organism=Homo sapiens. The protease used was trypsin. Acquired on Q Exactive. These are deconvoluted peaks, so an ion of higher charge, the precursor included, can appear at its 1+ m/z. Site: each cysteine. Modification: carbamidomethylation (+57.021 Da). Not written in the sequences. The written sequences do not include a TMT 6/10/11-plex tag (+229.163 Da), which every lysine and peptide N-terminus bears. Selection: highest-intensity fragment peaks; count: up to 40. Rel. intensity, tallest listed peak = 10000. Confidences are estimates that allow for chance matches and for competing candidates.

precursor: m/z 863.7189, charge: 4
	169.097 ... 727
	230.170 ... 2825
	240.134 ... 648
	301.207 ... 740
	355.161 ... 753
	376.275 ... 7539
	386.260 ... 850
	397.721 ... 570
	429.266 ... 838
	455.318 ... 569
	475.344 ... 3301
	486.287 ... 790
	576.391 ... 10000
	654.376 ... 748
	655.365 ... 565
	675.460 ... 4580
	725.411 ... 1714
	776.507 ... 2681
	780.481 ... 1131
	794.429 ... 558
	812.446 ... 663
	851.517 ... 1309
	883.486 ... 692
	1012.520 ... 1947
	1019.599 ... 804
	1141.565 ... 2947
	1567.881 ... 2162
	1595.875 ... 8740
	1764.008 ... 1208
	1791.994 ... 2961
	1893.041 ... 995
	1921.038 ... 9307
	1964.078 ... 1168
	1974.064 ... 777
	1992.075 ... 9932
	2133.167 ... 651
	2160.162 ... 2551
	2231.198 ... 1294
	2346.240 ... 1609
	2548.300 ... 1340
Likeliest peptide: AQGPAASAEEPKPVEAPAAN(deam)SDQTVTVK
Est. probability: 0.80
Other possibilities: AQGPAASAEEPKPVEAPAANSDQTVTVK selected as M+1 - 0.05
A deamidated peptide is hard to tell from a heavier isotope of the unmodified one.
Protein match: Brain acid soluble protein 1 (BASP1, P80723) | Protein positions: 199-226
Labelled peaks for the leading candidate: 576.391 = y3, 1992.075 = b16, 1921.038 = b15, 1595.875 = b12, 376.275 = y1, 675.460 = y4, 475.344 = y2, 1791.994 = b14, 1141.565 = b10, 230.170 = tag ion, 776.507 = y5, 2160.162 = b18, 1567.881 = a12, 1012.520 = b9, 725.411 = b6, 2346.240 = b20, 2548.300 = b22, 851.517 = PKPVEA internal, 2231.198 = b19, 1764.008 = a14, 1964.078 = a16, 780.481 = PKPVE internal, 1893.041 = a15, 429.266 = b2, 1019.599 = y7, 486.287 = b3, 1974.064 = b16-H2O, 355.161 = PAAN(deam) internal, 654.376 = b5, 301.207 = b1, 169.097 = PA internal, 883.486 = b8, 812.446 = b7, 240.134 = PAA internal, 455.318 = PK internal, 794.429 = b7-H2O